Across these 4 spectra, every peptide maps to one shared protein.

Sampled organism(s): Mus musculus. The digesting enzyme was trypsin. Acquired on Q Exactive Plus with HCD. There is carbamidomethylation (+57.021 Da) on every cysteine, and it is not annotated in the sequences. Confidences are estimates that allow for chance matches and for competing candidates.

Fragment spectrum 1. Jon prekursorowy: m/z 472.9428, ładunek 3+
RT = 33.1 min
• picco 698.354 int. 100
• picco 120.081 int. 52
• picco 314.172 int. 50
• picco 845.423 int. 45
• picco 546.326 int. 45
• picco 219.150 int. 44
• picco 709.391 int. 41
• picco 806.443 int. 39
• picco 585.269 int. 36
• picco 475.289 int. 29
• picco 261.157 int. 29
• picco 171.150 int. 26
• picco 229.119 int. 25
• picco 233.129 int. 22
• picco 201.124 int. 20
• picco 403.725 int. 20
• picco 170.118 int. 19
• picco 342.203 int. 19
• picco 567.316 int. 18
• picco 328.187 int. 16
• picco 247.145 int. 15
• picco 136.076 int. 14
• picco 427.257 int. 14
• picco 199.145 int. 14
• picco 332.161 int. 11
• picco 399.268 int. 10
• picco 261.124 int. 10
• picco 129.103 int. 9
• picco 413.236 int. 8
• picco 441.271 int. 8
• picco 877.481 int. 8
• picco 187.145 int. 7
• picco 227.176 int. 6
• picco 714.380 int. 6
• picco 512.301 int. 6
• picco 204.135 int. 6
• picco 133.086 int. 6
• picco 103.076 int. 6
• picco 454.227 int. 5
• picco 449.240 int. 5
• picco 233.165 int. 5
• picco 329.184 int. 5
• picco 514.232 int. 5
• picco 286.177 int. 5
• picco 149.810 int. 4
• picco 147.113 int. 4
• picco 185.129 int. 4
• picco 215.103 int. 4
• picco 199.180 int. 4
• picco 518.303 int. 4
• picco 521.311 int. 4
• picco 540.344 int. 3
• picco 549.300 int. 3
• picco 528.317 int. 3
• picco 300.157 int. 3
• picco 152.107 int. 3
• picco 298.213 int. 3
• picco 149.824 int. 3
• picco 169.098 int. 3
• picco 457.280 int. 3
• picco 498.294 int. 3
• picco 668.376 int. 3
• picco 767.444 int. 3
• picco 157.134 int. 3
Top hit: VVDLLAPYAK[hydroxyisobutyryl]GGK, probability 90%
Peak annotations:
147.11,y1
204.14,y2
261.16,y3
475.29,y4
546.33,y5
709.39,y6
806.44,y7
403.73,y7²⁺
877.48,y8
199.15,b2
314.17,b3
427.26,b4
540.34,b5
129.10,y1-H2O
457.28,y4-H2O
171.15,a2
286.18,a3
298.21,internal-LLA
328.19,internal-VDL
329.18,internal-K[hydroxyisobutyryl]GG
332.16,internal-APY
342.20,internal-DLL
441.27,internal-VDLL
449.24,internal-YAK[hydroxyisobutyryl]
136.08,Y immonium

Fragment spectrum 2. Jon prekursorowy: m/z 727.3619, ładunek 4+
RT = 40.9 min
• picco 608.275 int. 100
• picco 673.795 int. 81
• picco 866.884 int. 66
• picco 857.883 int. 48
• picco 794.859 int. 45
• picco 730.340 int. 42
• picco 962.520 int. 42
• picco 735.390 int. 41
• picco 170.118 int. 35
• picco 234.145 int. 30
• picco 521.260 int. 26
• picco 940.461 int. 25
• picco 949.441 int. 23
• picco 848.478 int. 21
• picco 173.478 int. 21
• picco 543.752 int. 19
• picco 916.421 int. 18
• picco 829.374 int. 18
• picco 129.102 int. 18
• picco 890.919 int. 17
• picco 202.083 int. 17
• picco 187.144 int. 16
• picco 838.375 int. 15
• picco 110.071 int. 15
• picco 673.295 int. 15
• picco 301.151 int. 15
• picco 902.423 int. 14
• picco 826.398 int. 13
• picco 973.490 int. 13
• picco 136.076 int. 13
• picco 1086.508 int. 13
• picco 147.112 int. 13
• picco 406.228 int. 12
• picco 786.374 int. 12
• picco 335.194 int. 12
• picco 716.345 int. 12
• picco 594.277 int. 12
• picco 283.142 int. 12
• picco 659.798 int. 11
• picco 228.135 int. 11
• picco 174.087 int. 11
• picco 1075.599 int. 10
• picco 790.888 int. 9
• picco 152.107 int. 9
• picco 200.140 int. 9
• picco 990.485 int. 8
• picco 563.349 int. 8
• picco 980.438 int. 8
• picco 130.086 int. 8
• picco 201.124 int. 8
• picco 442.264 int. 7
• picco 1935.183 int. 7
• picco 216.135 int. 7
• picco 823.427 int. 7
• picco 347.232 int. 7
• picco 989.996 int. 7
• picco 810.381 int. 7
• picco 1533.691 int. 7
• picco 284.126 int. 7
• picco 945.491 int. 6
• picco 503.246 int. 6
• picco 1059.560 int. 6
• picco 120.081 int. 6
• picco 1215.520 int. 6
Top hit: TREGNDLYHEMIESGVINLK[hydroxyisobutyryl]DATSK, probability 90%
Peak annotations:
147.11,y1
234.15,y2
335.19,y3
406.23,y4
521.26,y5
735.39,y6
848.48,y7
962.52,y8
1075.60,y9
673.30,b6
786.37,b7
949.44,b8
1086.51,b9
543.75,b9²⁺
608.28,b10²⁺
673.80,b11²⁺
730.34,b12²⁺
794.86,b13²⁺
838.38,b14²⁺
866.88,b15²⁺
916.42,b16²⁺
129.10,y1-H2O
130.09,y1-NH3
216.14,y2-H2O
503.25,y5-H2O
945.49,y8-NH3
829.37,b14-H2O²⁺
857.88,b15-H2O²⁺
200.14,internal-IN-CO
228.14,internal-IN
442.26,internal-NLK[hydroxyisobutyryl]
110.07,H immonium
136.08,Y immonium

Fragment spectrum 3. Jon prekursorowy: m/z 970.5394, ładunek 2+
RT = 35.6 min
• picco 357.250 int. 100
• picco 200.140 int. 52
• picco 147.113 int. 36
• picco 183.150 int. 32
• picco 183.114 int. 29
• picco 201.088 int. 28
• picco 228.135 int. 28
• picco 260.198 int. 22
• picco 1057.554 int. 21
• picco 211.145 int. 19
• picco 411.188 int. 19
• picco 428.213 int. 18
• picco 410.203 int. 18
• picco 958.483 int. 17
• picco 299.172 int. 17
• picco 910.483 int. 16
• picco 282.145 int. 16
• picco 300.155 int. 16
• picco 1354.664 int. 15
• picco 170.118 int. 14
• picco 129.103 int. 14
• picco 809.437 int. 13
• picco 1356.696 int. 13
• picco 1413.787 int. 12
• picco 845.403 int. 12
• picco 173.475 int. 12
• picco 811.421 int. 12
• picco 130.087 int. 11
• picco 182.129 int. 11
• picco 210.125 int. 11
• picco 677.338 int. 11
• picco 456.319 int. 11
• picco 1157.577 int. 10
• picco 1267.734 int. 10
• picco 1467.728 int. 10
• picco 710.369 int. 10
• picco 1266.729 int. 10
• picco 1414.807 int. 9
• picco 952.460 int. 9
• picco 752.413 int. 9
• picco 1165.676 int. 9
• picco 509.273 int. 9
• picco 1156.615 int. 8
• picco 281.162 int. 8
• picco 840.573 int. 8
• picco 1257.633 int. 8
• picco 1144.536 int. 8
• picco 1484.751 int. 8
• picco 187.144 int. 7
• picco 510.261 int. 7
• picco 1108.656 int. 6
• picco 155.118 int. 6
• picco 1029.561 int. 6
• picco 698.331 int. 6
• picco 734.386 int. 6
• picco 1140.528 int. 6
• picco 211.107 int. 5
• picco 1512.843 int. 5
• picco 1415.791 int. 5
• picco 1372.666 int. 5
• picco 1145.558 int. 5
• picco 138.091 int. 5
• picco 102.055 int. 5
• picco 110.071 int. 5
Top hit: QVAEVFTGHMGK[hydroxyisobutyryl]LVPLK, probability 90%
Peak annotations:
147.11,y1
260.20,y2
357.25,y3
456.32,y4
1108.66,y9
1165.68,y10
1266.73,y11
1413.79,y12
228.14,b2
299.17,b3
428.21,b4
1484.75,b13
129.10,y1-H2O
130.09,y1-NH3
210.13,b2-H2O
211.11,b2-NH3
281.16,b3-H2O
282.15,b3-NH3
410.20,b4-H2O
411.19,b4-NH3
509.27,b5-H2O
510.26,b5-NH3
952.46,b9-NH3
677.34,b12-H2O²⁺
1467.73,b13-NH3
200.14,a2
183.15,internal-PL-CO
201.09,internal-AE
211.15,internal-PL
300.16,internal-VAE
102.06,E immonium
110.07,H immonium
1267.73,y11 M+1

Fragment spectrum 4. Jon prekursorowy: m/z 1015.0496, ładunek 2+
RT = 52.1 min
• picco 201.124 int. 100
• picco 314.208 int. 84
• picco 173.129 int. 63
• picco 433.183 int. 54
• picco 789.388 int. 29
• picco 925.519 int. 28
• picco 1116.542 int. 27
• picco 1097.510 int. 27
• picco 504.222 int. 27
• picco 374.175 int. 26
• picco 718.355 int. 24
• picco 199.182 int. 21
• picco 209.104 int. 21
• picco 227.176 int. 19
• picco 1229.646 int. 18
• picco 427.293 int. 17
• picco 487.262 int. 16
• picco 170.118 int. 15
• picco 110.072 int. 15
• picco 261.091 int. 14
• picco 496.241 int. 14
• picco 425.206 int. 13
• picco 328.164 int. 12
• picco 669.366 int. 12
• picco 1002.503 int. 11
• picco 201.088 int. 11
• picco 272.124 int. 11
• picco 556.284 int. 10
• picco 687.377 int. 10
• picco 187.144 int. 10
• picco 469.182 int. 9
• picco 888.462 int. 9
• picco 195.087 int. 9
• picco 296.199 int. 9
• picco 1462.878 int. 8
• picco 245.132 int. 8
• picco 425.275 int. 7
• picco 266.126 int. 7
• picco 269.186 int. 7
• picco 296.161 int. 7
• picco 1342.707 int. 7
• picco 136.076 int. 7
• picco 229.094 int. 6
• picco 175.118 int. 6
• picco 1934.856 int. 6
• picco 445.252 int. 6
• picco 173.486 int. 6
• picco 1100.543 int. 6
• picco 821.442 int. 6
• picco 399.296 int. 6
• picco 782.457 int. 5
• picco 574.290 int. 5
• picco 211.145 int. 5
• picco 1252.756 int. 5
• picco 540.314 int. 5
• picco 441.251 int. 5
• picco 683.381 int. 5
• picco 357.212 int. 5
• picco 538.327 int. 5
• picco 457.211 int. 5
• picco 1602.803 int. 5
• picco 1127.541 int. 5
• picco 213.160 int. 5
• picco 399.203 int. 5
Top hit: TVLIMELINNVAK[hydroxyisobutyryl]AHGGY, probability 90%
Peak annotations:
433.18,y4
504.22,y5
718.36,y6
789.39,y7
888.46,y8
1002.50,y9
1116.54,y10
1229.65,y11
1342.71,y12
1602.80,y14
201.12,b2
314.21,b3
427.29,b4
687.38,b6
296.20,b3-H2O
669.37,b6-H2O
782.46,b7-H2O
173.13,a2
399.30,a4
195.09,internal-HG
199.18,internal-LI-CO
209.10,internal-AH
213.16,internal-VL
227.18,internal-LI
229.09,internal-NN
245.13,internal-IM
261.09,internal-ME
266.13,internal-AHG
328.16,internal-NNV
357.21,internal-AK[hydroxyisobutyryl]A
374.18,internal-IME
399.20,internal-NNVA
487.26,internal-LIME
110.07,H immonium
136.08,Y immonium

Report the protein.
ATP synthase F(1) complex catalytic subunit beta, mitochondrial (Atp5f1b, P56480).

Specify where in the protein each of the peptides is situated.
VVDLLAPYAKGGK (189-201), TVLIMELINNVAKAHGGY (213-230), TREGNDLYHEMIESGVINLKDATSK (240-264), QVAEVFTGHMGKLVPLK (469-485).

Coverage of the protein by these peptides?
73 of 529 residues, which is 14%.